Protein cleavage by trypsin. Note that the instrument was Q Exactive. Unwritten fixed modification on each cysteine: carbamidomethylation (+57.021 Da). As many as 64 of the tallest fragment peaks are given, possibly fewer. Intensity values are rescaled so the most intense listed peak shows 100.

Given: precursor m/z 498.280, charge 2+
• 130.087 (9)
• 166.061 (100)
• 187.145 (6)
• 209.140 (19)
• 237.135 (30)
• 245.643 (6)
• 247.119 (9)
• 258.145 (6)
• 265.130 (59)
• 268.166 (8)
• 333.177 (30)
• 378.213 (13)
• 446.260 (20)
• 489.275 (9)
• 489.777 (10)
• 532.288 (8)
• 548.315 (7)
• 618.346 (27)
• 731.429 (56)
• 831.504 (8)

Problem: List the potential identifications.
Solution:
1) (+27.99)-HVLATLGEK [0.90]

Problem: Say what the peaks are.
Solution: 166.061: b1, 265.130: b2, 731.429: y7, 237.135: a2, 333.177: y3, 618.346: y6, 446.260: y4, 378.213: b3, 489.777: parent-18^2 isotope, 489.275: parent-18^2, 247.119: b2-18, 130.087: y1-17, 532.288: b5-18, 258.145: y2-18

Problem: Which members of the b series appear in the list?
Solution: b1, b2 and b3.